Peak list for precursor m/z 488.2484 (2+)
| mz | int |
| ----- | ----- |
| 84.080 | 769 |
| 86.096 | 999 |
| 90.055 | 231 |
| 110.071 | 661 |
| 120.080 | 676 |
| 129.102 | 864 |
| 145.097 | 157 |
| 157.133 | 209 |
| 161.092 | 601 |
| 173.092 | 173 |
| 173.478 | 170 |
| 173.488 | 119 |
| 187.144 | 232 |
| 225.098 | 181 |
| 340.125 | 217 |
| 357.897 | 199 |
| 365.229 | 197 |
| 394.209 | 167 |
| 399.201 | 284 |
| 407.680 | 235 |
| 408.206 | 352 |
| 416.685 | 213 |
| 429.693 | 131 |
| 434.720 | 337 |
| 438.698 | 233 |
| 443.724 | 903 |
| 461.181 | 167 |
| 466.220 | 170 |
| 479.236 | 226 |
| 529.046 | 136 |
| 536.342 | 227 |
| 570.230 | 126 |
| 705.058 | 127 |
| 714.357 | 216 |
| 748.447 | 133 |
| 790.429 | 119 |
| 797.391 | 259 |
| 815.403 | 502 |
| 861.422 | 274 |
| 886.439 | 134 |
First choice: KVHSDFTAA, 0.98
PTMs: none; Calculated mass: 974.4821 Da; Error: +0.1 ppm; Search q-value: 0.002; Source protein: Clustered mitochondria protein homolog (CLUH, O75153); Protein positions: 384-392; Protein's organism: Homo sapiens
Ion assignments:
90.055,y(1)
161.092,y(2)
365.229,b(3)
714.357,b(6)
815.403,b(7)
408.206,b(7)^2
886.439,b(8)
443.724,b(8)^2
797.391,b(7)-H2O
399.201,b(7)-H2O^2
434.720,b(8)-H2O^2
145.097,int TA-CO
173.092,int TA
225.098,int HS
340.125,int HSD
84.080,immonium K-NH3
110.071,immonium H
120.080,immonium F

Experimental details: Sample source (organism): Homo sapiens. Sample conditions: run type: fraction series; strain: SK-N-MC expressing HLA-A*02:01; material: cells; health: Ewing sarcoma; treatment: interferon gamma; dose: 100 IU/mL; time: 24 h; extract: HLA class I peptides (bb7.2 immunoprecipitation); fraction: 1. Digestion protocol: none (no protease). For these measurements the instrument was Orbitrap Fusion and fragmentation was done by HCD.